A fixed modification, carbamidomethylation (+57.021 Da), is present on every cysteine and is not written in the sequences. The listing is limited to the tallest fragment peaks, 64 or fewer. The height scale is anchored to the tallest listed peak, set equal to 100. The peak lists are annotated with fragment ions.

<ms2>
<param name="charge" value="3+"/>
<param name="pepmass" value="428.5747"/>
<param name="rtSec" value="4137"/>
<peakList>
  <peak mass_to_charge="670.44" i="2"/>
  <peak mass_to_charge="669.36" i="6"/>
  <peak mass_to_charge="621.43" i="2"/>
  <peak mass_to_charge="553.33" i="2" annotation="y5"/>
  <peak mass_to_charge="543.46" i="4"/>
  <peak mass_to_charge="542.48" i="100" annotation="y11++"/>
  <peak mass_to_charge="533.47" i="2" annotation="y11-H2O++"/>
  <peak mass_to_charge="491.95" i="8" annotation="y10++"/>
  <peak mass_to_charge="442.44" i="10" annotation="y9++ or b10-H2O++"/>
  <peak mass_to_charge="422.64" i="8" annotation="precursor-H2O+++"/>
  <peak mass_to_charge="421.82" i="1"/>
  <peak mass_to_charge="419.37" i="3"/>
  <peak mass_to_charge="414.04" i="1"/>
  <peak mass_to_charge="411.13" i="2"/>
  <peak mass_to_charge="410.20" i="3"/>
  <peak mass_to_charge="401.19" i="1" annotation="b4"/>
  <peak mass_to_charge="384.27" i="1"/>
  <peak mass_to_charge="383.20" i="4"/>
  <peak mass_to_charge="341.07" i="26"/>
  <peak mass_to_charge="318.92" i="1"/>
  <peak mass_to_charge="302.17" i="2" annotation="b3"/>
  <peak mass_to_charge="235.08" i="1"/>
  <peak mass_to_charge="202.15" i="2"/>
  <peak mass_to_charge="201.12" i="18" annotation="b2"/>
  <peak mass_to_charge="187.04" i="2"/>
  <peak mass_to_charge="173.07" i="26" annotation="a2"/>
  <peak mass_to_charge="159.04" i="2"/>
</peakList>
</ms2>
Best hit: TVTVGSSVGLHAR (99%)
Modifications: none | Elemental formula: C54H94N18O18 | Calculated mass: 1282.6993 Da | Precursor error: +2.3 ppm | Bonds covered: 4 of 12

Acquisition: Taxonomy: Cutibacterium granulosum DSM 20700. The protease here was trypsin. Instrument used: Orbitrap Fusion Lumos. Fragmentation used: CID. MS2 resolution: low (0.5 m/z tolerance).